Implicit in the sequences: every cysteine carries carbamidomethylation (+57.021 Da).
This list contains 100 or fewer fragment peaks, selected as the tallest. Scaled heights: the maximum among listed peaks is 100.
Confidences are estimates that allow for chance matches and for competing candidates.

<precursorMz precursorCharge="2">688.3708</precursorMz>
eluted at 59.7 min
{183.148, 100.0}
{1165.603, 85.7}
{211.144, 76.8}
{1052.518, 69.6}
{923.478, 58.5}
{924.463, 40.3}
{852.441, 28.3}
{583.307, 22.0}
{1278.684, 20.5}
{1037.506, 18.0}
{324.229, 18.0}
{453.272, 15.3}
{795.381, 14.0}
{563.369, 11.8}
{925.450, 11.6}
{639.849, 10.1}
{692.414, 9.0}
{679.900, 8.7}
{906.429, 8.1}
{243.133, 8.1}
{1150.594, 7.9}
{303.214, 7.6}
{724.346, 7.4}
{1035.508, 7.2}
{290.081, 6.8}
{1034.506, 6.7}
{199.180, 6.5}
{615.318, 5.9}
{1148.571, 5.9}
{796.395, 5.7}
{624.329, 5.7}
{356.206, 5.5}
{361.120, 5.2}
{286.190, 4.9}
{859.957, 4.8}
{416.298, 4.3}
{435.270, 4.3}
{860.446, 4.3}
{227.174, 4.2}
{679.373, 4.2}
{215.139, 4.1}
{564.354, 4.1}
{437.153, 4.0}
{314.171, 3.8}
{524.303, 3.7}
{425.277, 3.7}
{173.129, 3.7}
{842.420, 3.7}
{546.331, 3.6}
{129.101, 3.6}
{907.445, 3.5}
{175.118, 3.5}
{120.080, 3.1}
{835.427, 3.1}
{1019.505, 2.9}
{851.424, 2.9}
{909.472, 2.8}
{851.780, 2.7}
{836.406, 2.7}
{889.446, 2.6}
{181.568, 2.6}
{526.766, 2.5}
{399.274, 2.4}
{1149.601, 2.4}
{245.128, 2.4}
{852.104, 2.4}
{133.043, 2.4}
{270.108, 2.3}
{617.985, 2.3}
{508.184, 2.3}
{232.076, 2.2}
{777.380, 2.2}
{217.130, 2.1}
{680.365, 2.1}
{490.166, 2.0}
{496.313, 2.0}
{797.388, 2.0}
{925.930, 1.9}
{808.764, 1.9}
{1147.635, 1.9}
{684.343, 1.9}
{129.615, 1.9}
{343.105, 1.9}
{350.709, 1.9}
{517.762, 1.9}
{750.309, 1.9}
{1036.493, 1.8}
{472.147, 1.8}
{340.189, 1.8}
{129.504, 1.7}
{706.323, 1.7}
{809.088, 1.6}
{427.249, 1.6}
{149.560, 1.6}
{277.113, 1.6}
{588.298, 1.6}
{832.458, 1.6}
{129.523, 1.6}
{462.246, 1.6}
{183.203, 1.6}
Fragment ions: 303.214 [y2] | 416.298 [y3] | 563.369 [y4] | 692.414 [y5] | 852.441 [y6] | 923.478 [y7] | 462.246 [y7(2+)] | 1052.518 [y8] | 526.766 [y8(2+)] | 1165.603 [y9] | 583.307 [y9(2+)] | 1278.684 [y10] | 639.849 [y10(2+)] | 211.144 [b2] | 324.229 [b3] | 453.272 [b4] | 524.303 [b5] | 684.343 [b6] | 615.318 [b10(2+)] | 129.101 [y1-H2O] | 286.190 [y2-NH3] | 399.274 [y3-NH3] | 546.331 [y4-NH3] | 835.427 [y6-NH3] | 1034.506 [y8-H2O] | 1035.508 [y8-NH3] | 517.762 [y8-H2O(2+)] | 1148.571 [y9-NH3] | 795.381 [b7-H2O] | 183.148 [a2] | 425.277 [a4] | 496.313 [a5] | 679.373 [p-H2O(2+)] | 199.180 [int. LL-CO] | 215.139 [int. LE-CO] | 227.174 [int. LL] | 232.076 [int. AC] | 243.133 [int. LE] | 290.081 [int. CE] | 314.171 [int. LEA] | 343.105 [int. EAC-H2O] | 361.120 [int. EAC] | 437.153 [int. CEF] | 508.184 [int. ACEF] | 120.080 [immonium F] | 133.043 [immonium C(cam)]
Peptide call: PLLEACEFLRK
Probability correct: 0.99
Not ruled out: -
Mods: only the fixed ones; Precursor mass error: -4.3 ppm; Bonds covered: 10 of 10; Organism: Homo sapiens; Residues the ladder does not order: none

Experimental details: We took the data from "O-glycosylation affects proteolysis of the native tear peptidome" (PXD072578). Species: Homo sapiens. Endogenous (native) tear fluid peptides were profiled to characterise circulating O-glycopeptides and how O-glycan proximity affects proteolytic cleavage. Tear fluid from two individual donors and one pooled sample was analysed label-free without enzymatic digestion. Sample conditions: material: tear fluid; extract: endogenous peptides (10 kDa filtrate). No enzymatic digestion preceded the measurement of these peptides. Measured on Orbitrap Eclipse (HCD).